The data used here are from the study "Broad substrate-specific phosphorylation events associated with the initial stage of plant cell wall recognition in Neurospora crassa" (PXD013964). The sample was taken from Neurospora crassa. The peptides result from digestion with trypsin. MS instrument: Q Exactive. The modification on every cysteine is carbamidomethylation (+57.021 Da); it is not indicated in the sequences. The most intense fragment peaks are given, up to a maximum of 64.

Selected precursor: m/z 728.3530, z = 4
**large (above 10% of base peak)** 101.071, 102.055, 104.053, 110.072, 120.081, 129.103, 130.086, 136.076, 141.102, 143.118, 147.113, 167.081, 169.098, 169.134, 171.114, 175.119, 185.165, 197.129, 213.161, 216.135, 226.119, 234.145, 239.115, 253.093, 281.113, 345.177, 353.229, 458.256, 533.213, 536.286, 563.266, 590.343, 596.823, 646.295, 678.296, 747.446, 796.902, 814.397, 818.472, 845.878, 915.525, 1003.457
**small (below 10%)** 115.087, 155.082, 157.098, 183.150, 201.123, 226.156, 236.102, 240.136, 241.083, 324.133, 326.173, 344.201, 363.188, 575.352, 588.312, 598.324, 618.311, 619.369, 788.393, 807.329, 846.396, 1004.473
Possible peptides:
* VLDHAKEEQGLPVRPAS(ph)PVEDAEESK - 90%
Monoisotopic mass: 2909.3808 Da; Precursor error: +0.7 ppm; Matched intensity: 42%; Cleavages seen: 10 of 25; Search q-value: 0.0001; Protein match: Chitin biosynthesis protein CHS5 (NCU07435, Q7SF18); Protein positions: 398-423; Organism: Neurospora crassa; Precursor neutral mass: 2909.383 Da
Fragment matches: y1 147.11; y2 234.15; y3 363.19; y5 563.27; y6 678.30; y7 807.33; y9 1003.46; y15++ 845.88; b2 213.16; b5 536.29; y1-H2O 129.10; y1-NH3 130.09; y2-H2O 216.14; y3-H2O 345.18; y15-H3PO4++ 796.90; a2 185.17; internal DHA 324.13; internal PVE 326.17; internal PVR 353.23; immonium Q 101.07; immonium E 102.06; immonium H 110.07